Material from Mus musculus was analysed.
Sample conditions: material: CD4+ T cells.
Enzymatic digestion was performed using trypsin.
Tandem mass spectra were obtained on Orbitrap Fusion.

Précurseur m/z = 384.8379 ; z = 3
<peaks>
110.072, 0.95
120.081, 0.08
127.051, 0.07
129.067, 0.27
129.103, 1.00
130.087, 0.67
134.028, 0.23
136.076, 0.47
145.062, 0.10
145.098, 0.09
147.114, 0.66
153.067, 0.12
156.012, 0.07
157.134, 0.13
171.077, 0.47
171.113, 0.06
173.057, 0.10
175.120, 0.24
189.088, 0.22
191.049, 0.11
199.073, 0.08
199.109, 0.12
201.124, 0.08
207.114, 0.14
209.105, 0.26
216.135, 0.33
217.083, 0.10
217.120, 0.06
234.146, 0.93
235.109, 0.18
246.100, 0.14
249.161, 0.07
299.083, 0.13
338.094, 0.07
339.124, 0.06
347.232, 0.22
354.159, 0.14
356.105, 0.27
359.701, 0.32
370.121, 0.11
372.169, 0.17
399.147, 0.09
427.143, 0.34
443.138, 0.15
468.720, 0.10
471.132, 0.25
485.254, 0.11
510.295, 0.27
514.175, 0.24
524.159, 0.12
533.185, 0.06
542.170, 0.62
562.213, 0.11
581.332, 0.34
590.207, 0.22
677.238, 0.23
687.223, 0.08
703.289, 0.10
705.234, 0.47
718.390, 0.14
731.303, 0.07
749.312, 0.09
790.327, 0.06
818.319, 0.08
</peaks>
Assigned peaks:
* 147.114 = y1
* 234.146 = y2
* 347.232 = y3
* 510.295 = y4
* 581.332 = y5
* 718.390 = y6
* 359.701 = y6^2
* 468.720 = y8^2
* 217.083 = b2
* 129.103 = y1-H2O
* 130.087 = y1-NH3
* 216.135 = y2-H2O
* 217.120 = y2-NH3
* 199.073 = b2-H2O
* 189.088 = a2
* 145.062 = DG-CO internal
* 173.057 = DG internal
* 201.124 = LS internal
* 207.114 = AY-CO internal
* 209.105 = HA internal
* 235.109 = AY internal
* 299.083 = C(cm)H internal
* 356.105 = GC(cm)H internal
* 370.121 = C(cm)HA internal
* 372.169 = HAY internal
* 427.143 = GC(cm)HA internal
* 471.132 = DGC(cm)H internal
* 485.254 = HAYL internal
* 533.185 = C(cm)HAY internal
* 110.072 = imm(H)
* 136.076 = imm(Y)
Hits:
* TDGC(cm)HAYLSK: 99%
Modified residues: carboxymethylation on C4; Molecular formula: C48H73N13O18S; Theoretical neutral mass: 1151.4917 Da; Matched intensity: 64%; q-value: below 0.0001; Protein: Adenylyl cyclase-associated protein 1 (Cap1, P40124); Residues: 412-421; Taxon: Mus musculus; Neutral mass: 1151.492 Da